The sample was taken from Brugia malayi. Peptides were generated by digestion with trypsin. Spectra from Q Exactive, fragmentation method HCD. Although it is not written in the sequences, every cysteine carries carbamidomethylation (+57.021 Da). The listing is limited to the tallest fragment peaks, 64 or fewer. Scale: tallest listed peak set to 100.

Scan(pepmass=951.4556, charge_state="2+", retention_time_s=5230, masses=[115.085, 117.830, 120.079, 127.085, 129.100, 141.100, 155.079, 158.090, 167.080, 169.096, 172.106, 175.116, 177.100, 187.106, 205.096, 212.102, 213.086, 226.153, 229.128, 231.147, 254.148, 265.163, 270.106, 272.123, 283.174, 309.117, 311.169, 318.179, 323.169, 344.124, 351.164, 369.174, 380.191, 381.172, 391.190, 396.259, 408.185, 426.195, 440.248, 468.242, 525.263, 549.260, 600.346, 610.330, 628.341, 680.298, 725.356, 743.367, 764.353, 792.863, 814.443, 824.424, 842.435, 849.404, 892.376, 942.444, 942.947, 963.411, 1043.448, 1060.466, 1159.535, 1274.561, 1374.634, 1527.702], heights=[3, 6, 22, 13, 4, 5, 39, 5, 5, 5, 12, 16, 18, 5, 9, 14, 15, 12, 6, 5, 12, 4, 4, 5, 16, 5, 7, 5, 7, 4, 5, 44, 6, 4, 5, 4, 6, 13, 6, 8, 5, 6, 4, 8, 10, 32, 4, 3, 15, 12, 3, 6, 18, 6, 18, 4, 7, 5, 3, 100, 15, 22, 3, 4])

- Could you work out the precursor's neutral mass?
  It comes to 1900.897 Da, via (m/z − 1.00728) × 2.

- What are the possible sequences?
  {"GFLGPGVDVPAPDMGTSER": "near certain, 99%"}

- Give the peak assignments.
  y1: 175.116
y3: 391.190
y5: 549.260
y6: 680.298
y8: 892.376
y9: 963.411
y10: 1060.466
y11: 1159.535
y12: 1274.561
y15: 1527.702
y15++: 764.353
y16++: 792.863
y17++: 849.404
b2: 205.096
b3: 318.179
b7: 628.341
b8: 743.367
b9: 842.435
y1-NH3: 158.090
y10-NH3: 1043.448
b7-H2O: 610.330
b8-H2O: 725.356
b9-H2O: 824.424
a2: 177.100
a7: 600.346
a9: 814.443
precursor-H2O++: 942.444
internal GP-CO: 127.085
internal PA-CO: 141.100
internal GP: 155.079
internal PA: 169.096
internal GPG: 212.102
internal PD: 213.086
internal PGV: 254.148
internal GVD: 272.123
internal GPGV: 311.169
internal PDM: 344.124
internal PGVD: 369.174
internal PAPD: 381.172
internal PGVDV: 468.242
imm F: 120.079
precursor-H2O++ 13C: 942.947